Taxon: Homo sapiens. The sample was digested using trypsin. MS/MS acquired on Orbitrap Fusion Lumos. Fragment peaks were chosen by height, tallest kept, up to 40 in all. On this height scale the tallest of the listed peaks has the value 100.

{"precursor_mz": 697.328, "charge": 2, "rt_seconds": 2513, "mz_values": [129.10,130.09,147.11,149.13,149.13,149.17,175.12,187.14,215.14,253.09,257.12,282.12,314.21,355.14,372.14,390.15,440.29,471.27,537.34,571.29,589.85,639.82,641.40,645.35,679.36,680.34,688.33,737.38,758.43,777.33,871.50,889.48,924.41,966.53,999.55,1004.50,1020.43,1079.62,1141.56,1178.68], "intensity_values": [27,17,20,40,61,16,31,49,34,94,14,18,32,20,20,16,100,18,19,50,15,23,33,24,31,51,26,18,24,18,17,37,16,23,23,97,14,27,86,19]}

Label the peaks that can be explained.
175.12 -> y1; 645.35 -> y5; 758.43 -> y6; 889.48 -> y7; 1004.50 -> y8; 1141.56 -> y9; 571.29 -> y9^2; 639.82 -> y10^2; 253.09 -> b2; 390.15 -> b3; 372.14 -> b3-18; 688.33 -> parent-18^2

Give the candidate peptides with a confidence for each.
DHHDMLLEVER (99%)
Apparently also in the isolation window: TIVITSHPGQIVK [z=2] - 147.11 -> y1; 215.14 -> b2; 314.21 -> b3; 641.40 -> y6; 966.53 -> y9; 1079.62 -> y10; 1178.68 -> y11